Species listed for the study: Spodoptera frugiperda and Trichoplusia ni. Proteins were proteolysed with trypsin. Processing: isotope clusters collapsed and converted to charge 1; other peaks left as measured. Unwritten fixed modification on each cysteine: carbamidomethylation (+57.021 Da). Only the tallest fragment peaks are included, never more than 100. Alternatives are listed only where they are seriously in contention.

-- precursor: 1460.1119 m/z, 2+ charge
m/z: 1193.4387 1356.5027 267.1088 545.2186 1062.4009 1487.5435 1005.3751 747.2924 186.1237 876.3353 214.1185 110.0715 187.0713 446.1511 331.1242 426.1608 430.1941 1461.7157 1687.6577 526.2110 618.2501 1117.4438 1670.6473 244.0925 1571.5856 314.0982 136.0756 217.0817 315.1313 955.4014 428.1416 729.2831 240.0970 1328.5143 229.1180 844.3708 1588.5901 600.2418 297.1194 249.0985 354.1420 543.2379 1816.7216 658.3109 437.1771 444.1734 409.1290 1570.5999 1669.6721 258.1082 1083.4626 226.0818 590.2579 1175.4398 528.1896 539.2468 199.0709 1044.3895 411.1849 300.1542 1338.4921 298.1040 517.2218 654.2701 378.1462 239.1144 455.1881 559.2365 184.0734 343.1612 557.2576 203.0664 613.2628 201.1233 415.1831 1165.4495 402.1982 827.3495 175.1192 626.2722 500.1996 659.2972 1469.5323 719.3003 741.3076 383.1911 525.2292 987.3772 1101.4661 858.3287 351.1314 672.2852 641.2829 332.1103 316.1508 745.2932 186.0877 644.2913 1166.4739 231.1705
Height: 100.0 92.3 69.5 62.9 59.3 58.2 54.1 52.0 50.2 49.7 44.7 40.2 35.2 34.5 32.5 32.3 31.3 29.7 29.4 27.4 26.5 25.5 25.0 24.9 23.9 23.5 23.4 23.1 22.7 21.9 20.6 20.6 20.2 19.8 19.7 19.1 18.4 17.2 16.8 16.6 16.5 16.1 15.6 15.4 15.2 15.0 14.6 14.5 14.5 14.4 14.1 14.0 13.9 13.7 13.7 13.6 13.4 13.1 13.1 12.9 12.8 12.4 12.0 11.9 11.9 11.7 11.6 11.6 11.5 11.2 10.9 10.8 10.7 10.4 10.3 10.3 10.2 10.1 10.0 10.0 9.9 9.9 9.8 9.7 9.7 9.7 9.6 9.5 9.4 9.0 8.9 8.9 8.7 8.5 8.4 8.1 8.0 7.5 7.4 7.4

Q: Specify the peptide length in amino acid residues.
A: 25 residues in total.

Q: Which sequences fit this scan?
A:
* HESTYEEEGMYMTVEQGEIDSENVI | near certain, 98%

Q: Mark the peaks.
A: 1193.4387 b10; 1356.5027 b11; 267.1088 b2; 1062.4009 b9; 1487.5435 b12; 1005.3751 b8; 747.2924 b6; 186.1237 NV-CO internal; 876.3353 b7; 214.1185 NV internal; 110.0715 immonium H; 187.0713 EG internal; 446.1511 DSEN internal; 331.1242 SEN internal; 430.1941 SENV internal; 1687.6577 b14; 618.2501 b5; 244.0925 EN internal; 314.0982 DSE-H2O internal; 136.0756 immonium Y; 217.0817 ES internal; 315.1313 EQG internal; 729.2831 b6-H2O; 240.0970 EQ-H2O internal; 1328.5143 a11; 229.1180 VE internal; 1588.5901 b13; 600.2418 b5-H2O; 297.1194 EQG-H2O internal; 249.0985 b2-H2O; 354.1420 b3; 437.1771 b4-H2O; 444.1734 EQGE internal; 258.1082 EQ internal; 226.0818 EN-H2O internal; 590.2579 a5; 1175.4398 b10-H2O; 199.0709 ES-H2O internal; 1044.3895 b9-H2O; 300.1542 GEI internal; 1338.4921 b11-H2O; 239.1144 a2; 455.1881 b4; 343.1612 ENV internal; 203.0664 DS internal; 201.1233 TV internal; 415.1831 GEID internal; 1165.4495 a10; 1469.5323 b12-H2O; 719.3003 a6; 858.3287 b7-H2O; 332.1103 DSE internal; 316.1508 IDS internal; 186.0877 QG internal; 231.1705 y2

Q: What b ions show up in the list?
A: b2, b3, b4, b5, b6, b7, b8, b9, b10, b11, b12, b13 and b14.

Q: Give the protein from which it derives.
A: ATP-dependent 6-phosphofructokinase (LOC118270306, A0A2H1W9K4, Spodoptera frugiperda), residues 758 to 782.

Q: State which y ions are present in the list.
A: y2.

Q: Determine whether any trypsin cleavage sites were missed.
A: None present.